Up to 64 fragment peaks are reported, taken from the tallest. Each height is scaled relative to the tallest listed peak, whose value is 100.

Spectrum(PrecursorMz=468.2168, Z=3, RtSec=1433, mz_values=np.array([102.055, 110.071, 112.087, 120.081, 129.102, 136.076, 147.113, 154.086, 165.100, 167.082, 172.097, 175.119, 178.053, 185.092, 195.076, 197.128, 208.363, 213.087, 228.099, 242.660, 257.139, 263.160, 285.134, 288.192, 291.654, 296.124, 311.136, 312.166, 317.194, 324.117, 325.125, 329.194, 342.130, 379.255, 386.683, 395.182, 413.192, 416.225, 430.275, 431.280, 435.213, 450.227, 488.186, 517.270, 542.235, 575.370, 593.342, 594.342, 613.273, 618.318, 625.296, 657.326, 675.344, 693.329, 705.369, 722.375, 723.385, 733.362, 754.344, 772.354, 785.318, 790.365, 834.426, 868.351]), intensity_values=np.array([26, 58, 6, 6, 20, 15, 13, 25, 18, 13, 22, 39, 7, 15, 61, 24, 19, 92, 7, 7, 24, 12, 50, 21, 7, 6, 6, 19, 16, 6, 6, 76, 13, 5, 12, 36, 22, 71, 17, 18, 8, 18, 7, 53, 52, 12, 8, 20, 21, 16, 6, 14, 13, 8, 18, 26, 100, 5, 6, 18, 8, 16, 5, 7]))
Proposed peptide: HFQEADGTTSPGR
ID confidence: 99%
Elemental formula: C58H87N19O22 | Error: +0.9 ppm | Intensity explained: 51% | Backbone bonds with an ion: 10 of 12 | Organism: Amycolatopsis mediterranei | Measured neutral mass: 1401.629 Da | Order taken from the database: H1-F2, P11-G12
Fragment matches: 102.055 Imm-E, 110.071 Imm-H, 112.087 Imm-R-NH3, 120.081 Imm-F, 165.100 y3++, 167.082 internal SP-H2O, 175.119 y1, 185.092 internal SP, 257.139 a2, 285.134 b2, 312.166 y3-NH3, 329.194 y3, 386.683 y8-H2O++, 395.182 b3-H2O, 413.192 b3, 416.225 y4, 517.270 y5, 542.235 b4, 613.273 b5, 618.318 y6, 657.326 y7-H2O, 675.344 y7, 772.354 y8-H2O, 785.318 b7, 790.365 y8, 868.351 b8-H2O

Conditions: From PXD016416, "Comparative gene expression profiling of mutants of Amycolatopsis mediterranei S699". The origin of the sample is Amycolatopsis mediterranei S699. The sample: material: cells. The proteins had been digested by trypsin. Mass spectrometer: Q Exactive.